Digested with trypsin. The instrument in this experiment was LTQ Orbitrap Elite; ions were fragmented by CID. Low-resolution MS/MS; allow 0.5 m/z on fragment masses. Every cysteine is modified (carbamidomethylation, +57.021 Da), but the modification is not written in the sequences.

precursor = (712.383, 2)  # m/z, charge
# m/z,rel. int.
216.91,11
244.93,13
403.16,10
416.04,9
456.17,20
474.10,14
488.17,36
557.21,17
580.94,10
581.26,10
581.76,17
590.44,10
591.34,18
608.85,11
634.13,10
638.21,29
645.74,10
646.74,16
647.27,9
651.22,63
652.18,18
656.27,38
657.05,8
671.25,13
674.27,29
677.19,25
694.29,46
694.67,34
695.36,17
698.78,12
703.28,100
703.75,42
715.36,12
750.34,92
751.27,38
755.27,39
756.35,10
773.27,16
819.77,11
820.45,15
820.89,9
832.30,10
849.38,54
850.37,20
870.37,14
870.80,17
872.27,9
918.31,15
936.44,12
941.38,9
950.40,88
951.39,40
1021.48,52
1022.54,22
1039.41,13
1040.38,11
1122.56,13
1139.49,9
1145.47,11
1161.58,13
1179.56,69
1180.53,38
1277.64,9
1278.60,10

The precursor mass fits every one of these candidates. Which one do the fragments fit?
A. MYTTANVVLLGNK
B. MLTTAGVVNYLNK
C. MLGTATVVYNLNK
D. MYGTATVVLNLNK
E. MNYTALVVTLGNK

C

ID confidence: near certain
Peak assignments: b2+ 244.93, b4+ 403.16, b5-H2O+ 456.17, b5+ 474.10, y4+ 488.17, b6-H2O+ 557.21, y11++ 590.44, y12++ 646.74, y5+ 651.22, y5+ isotope 652.18, b7-H2O+ 656.27, b7+ 674.27, precursor-H2O++ 703.28, y6+ 750.34, y6+ isotope 751.27, b8-H2O+ 755.27, b8-H2O+ isotope 756.35, b8+ 773.27, y7+ 849.38, y7+ isotope 850.37, b9-H2O+ 918.31, b9+ 936.44, y8+ 950.40, y8+ isotope 951.39, y9+ 1021.48, y9+ isotope 1022.54, y10+ 1122.56, b11-H2O+ 1145.47, y11-H2O+ 1161.58, y11+ 1179.56, y11+ isotope 1180.53, b12+ 1277.64